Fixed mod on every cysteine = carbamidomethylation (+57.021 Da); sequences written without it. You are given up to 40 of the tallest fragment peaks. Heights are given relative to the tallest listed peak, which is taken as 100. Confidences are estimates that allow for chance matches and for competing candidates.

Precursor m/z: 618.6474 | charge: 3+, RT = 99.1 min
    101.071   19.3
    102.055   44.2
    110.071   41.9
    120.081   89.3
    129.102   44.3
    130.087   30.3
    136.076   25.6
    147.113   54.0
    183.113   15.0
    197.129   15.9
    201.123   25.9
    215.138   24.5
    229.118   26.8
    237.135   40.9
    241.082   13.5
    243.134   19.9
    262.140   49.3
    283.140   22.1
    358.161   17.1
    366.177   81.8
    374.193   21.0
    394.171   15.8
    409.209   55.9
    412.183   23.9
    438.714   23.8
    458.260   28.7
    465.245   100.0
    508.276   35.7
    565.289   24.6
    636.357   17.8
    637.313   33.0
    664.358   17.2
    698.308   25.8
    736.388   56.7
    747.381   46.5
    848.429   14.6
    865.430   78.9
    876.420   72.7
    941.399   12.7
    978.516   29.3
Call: VHEVPGQEIEVEVFDK
Confidence: 0.99
Modified residues: none
Chemical formula: C83H128N20O28
Monoisotopic mass: 1852.9207 Da
Bonds covered: 12 of 15
Protein's organism: Homo sapiens
Residues the ladder does not order: V1-H2, P5-Q7
Identified fragments:
- y1+, 147.113
- y2+, 262.140
- y3+, 409.209
- y4+, 508.276
- y5+, 637.313
- y6+, 736.388
- y7+, 865.430
- y8+, 978.516
- b2+, 237.135
- b3+, 366.177
- b4+, 465.245
- b7+, 747.381
- b7++, 374.193
- b8+, 876.420
- b8++, 438.714
- y1-H2O+, 129.102
- y1-NH3+, 130.087
- a8+, 848.429
- int(VP), 197.129
- int(EV-CO), 201.123
- int(EI-CO), 215.138
- int(EV), 229.118
- int(EI), 243.134
- int(PGQ), 283.140
- int(EVE), 358.161
- int(PGQE), 412.183
- Imm-Q, 101.071
- Imm-E, 102.055
- Imm-H, 110.071
- Imm-F, 120.081

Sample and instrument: This sample is of Homo sapiens origin. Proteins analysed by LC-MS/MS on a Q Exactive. The sample: method: Q Exactive, LC-MS/MS. Fragmentation was done with HCD.